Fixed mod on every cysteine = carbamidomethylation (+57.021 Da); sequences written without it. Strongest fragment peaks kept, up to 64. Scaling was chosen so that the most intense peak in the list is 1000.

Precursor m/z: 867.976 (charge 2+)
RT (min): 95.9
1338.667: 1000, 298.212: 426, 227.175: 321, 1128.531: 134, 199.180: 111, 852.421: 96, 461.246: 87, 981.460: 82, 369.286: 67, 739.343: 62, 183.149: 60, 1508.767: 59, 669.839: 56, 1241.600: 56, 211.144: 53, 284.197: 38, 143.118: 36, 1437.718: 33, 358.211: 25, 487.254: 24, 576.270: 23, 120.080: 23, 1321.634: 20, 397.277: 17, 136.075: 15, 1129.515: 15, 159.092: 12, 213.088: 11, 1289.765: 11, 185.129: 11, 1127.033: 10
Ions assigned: 461.246 y4, 576.270 y5 +D, 739.343 y6 +Y, 852.421 y7 +L, 981.460 y8 +E, 1128.531 y9 +F, 1241.600 y10 +L, 1338.667 y11 +P, 669.839 y11²⁺, 1437.718 y12 +V, 1508.767 y13 +A, 227.175 b2 +LL, 298.212 b3 +A, 397.277 b4 +V, 1321.634 y11-NH3, 199.180 a2, 369.286 a4, 183.149 PL-CO internal, 185.129 LA internal, 211.144 PL internal, 284.197 LAV internal, 358.211 PLF internal, 487.254 PLFE internal, 120.080 F immonium, 136.075 Y immonium
Interpretation: LLAVPLFELYDNTAR (0.99)
Share of listed intensity explained: 97%
Cleavages seen: 10 of 14
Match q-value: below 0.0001
Residues whose order the peaks leave open: N12-R15

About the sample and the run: The material is from Sordaria macrospora. The sample: strain: R19027 (wild type); genotype: wild type; genome: PRJNA391581; material: mycelium; time: 7 days; medium: BMM liquid medium; method: trypsin digestion, pH 8. Protein digestion was performed with trypsin.